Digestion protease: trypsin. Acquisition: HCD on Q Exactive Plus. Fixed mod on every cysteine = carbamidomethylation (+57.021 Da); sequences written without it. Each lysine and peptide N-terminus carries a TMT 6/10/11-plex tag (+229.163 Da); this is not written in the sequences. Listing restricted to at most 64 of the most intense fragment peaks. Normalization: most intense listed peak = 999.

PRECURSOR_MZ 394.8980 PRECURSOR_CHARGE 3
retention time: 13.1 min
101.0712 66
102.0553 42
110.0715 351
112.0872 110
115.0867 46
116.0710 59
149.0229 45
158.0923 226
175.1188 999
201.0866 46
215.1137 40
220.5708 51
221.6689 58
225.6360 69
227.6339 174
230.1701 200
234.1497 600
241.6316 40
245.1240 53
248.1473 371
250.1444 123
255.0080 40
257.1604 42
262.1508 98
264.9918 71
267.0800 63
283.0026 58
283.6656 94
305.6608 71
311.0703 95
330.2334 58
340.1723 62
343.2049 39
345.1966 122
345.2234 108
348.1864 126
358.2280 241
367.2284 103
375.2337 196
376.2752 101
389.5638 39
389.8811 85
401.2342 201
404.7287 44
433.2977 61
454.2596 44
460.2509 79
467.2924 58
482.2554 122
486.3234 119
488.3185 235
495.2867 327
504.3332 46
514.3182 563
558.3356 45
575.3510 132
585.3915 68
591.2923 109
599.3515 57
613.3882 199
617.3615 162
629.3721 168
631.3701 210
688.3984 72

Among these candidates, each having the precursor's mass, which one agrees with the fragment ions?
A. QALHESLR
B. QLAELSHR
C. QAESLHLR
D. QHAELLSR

QHAELLSR, labeled D. Ion matches (b and y): 4 for A, 2 for B, 2 for C and 12 for D.

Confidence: 0.99
Fragment assignments:
101.0712 imm. Q
102.0553 imm. E
110.0715 imm. H
112.0872 imm. R-NH3
158.0923 y1-NH3
175.1188 y1
201.0866 AE internal
230.1701 intact tag
245.1240 y2-NH3
248.1473 b2 2+
262.1508 y2
283.6656 b3 2+
330.2334 a1
348.1864 b4 2+
358.2280 b1
375.2337 y3
404.7287 b5 2+
467.2924 a2
488.3185 y4
495.2867 b2
599.3515 y5-H2O
617.3615 y5
688.3984 y6